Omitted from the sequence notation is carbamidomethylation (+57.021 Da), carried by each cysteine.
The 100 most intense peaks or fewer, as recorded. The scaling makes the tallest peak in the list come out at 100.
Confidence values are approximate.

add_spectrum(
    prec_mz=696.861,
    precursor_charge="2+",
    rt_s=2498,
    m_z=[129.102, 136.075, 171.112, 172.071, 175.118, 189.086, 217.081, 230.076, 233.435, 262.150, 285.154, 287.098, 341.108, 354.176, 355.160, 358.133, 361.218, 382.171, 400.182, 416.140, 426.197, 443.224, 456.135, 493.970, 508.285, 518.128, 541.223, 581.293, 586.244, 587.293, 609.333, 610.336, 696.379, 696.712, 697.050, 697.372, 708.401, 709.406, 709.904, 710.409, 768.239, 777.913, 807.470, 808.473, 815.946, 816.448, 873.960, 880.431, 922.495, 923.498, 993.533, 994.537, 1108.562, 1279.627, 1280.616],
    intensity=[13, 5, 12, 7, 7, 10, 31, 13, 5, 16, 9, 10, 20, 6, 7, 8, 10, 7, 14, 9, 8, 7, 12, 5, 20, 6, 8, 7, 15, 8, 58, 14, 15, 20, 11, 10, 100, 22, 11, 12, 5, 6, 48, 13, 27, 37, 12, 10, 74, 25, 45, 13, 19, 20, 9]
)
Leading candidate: IGNDADVVTFVSR (0.99)
PTMs: none
Molecular formula: C60H97N17O21
Theoretical neutral mass: 1391.7045 Da
Matched intensity: 65%
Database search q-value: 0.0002
Protein match: GDP-mannose-dependent alpha-(1-6)-phosphatidylinositol monomannoside mannosyltransferase (pimB, A0R043)
Measured neutral mass: 1391.707 Da
Order taken from the database: none
Ions assigned: b2 = 171.112, internal GN = 172.071, y1 = 175.118, internal ND = 230.076, y2 = 262.150, b3 = 285.154, internal GND = 287.098, internal GNDA = 358.133, y3 = 361.218, b4-H2O = 382.171, b4 = 400.182, internal NDAD = 416.140, y4 = 508.285, b6 = 586.244, y5 = 609.333, y5 M+1 = 610.336, y6 = 708.401, y6 M+1 = 709.406, y6 M+2 = 710.409, y7 = 807.470, y7 M+1 = 808.473, y8 = 922.495, y8 M+1 = 923.498, y9 = 993.533, y9 M+1 = 994.537, y10 = 1108.562, y12 = 1279.627

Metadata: The analysed material came from Mycolicibacterium smegmatis. Sample details: material: cells; genotype: wild type (untagged); time: stationary phase (24 h); medium: Middlebrook 7H9 with 0.2% glycerol and 0.05% Tween 80; extract: anti-FLAG immunoprecipitation eluate. The peptides come from proteins digested with trypsin. Peptides were fragmented with HCD and the spectra were recorded on Orbitrap Fusion Lumos.